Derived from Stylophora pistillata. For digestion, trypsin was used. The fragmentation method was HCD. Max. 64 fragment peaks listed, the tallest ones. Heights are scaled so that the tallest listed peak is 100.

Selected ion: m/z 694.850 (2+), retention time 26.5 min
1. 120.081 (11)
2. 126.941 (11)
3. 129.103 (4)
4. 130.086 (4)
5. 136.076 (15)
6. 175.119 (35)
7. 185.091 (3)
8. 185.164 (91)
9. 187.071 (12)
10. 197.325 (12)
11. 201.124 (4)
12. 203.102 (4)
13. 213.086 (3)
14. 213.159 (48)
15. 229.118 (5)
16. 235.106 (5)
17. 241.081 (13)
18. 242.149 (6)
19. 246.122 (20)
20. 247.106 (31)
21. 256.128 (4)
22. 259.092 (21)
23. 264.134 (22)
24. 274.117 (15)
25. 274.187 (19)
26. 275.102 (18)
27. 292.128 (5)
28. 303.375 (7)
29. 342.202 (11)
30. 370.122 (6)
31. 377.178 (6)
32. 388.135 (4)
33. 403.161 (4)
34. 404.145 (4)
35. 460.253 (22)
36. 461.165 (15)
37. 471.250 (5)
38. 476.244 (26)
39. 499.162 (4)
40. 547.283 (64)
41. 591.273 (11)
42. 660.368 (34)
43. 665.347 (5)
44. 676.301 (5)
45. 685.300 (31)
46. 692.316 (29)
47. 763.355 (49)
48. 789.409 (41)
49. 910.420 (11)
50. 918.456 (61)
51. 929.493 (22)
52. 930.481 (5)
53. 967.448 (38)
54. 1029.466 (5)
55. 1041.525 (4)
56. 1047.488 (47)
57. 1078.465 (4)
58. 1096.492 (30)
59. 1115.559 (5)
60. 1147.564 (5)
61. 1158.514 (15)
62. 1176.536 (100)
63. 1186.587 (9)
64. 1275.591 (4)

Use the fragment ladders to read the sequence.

Precursor: m/z 694.850; charge: 2+; neutral mass: 1387.685 Da.

y ions: C-terminus first, starting mass water plus a proton (19.018):
y1 175.119: +156.101 = R
y2 274.187: +99.068 = V
y? 460.253: +186.066 = a gap, perhaps W, or A + D, or E + G
y? 547.283: +87.030 = S
y? 660.368: +113.085 = L/I
y? 789.409: +129.041 = E
y? 918.456: +129.047 = E
y? 1047.488: +129.032 = E
y? 1176.536: +129.048 = E
y? 1275.591: +99.055 = V
Whole peptide (MH+) minus the last y ion: 113.10 = L/I

b-ion ladder, read starting at the N-terminus, from a single proton (1.007):
b2 213.159: +212.152 = a gap, perhaps L/I + V
b3 342.202: +129.043 = E
b4 471.250: +129.048 = E

Result: LVEEEELS<gap 186.066>VR, incomplete where a mass is shown. Read L as L or I.

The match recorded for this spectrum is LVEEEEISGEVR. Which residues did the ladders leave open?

186.066: GE, 186.064 by calculation
Total: 1387.683 Da calculated, 1387.685 Da from the precursor.

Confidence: high
Peak labels: y1 at 175.119 | a2 at 185.164 | internal GE at 187.071 | internal IS at 201.124 | b2 at 213.159 | internal VE at 229.118 | internal EE-H2O at 241.081 | internal EE at 259.092 | y2 at 274.187 | b3 at 342.202 | internal EEE-H2O at 370.122 | internal EEE at 388.135 | y4 at 460.253 | b4 at 471.250 | y5 at 547.283 | y6 at 660.368 | y7 at 789.409 | y8 at 918.456 | y9 at 1047.488 | y10-H2O at 1158.514 | y10 at 1176.536 | y11 at 1275.591
Likely interfering peptide: QYEGFATDVSDR, charge 2, m/z 694.31; its peaks: b2 at 292.128 | y3 at 377.178 | y4 at 476.244 | y5 at 591.273 | y6 at 692.316 | y7 at 763.355 | y8 at 910.420 | y9 at 967.448 | y10 at 1096.492